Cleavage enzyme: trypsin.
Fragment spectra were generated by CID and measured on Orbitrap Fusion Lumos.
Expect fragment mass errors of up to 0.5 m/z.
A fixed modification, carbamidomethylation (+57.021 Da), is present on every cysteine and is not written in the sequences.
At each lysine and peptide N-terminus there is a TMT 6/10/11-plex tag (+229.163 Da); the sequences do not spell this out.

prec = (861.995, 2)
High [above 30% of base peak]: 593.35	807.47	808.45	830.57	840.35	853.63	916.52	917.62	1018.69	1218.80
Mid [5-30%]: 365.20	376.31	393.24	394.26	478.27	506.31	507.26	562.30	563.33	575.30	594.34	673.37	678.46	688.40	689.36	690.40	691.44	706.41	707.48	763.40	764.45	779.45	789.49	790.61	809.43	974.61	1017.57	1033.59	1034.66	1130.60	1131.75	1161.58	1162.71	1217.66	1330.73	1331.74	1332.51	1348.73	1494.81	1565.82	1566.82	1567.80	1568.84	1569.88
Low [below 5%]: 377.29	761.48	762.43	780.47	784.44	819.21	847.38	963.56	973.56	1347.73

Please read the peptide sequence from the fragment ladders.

At charge 2+, a precursor m/z of 861.995 gives a neutral mass of 1721.975 Da.

Start at 19.018 (water plus a proton) and follow the y series from the C-terminus:
y1 376.31: +357.29 = K(+229.16)
y2 562.30: +185.99 = W
y3 690.40: +128.10 = Q
y5 916.52: +226.12 = a gap (could be E + P, or L/I + L/I, in either order)
y6 1017.57: +101.05 = T
y7 1130.60: +113.03 = L/I
y8 1217.66: +87.06 = S
MH+ minus the last y ion: 505.32 = a gap (could be E + F, or E + M(+15.99), or L/I + Y, after taking off the terminal +229.16, in either order)

Reading from the N-terminal end, the b series starts at a proton (1.007):
b1 393.24: +392.23 = Y with the terminal +229.16
b2 506.31: +113.07 = L/I
b3 593.35: +87.04 = S
b4 706.41: +113.06 = L/I
b5 807.47: +101.06 = T
b7 1033.59: +226.12 = a gap (could be E + P, or L/I + L/I, in either order)
b8 1161.58: +127.99 = Q
b9 1347.73: +186.15 = W
Remainder from the last b ion to MH+ minus water: 357.24 = K(+229.16)

That gives YLSLT[226.12 Da]QWK; these steps do not settle the rest. L = Leu or Ile.

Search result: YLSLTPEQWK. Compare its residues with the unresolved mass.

The gap of 226.12 is PE, calculated 226.095.
Calculated mass 1721.976 Da; observed 1721.975 Da.

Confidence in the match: very high
Peaks accounted for: y1 = 376.31, y2 = 562.30, y3 = 690.40, y5 = 916.52, y6 = 1017.57, y7 = 1130.60, y8 = 1217.66, b1 = 393.24, b2 = 506.31, b3 = 593.35, b4 = 706.41, b5 = 807.47, b7 = 1033.59, b8 = 1161.58, b9 = 1347.73, y3-NH3 = 673.37, b3-H2O = 575.30, b4-H2O = 688.40, b5-H2O = 789.49, a1 = 365.20, a2 = 478.27, a4 = 678.46, a5 = 779.45, y1 isotope = 377.29, b1 isotope = 394.26, y3 isotope = 691.44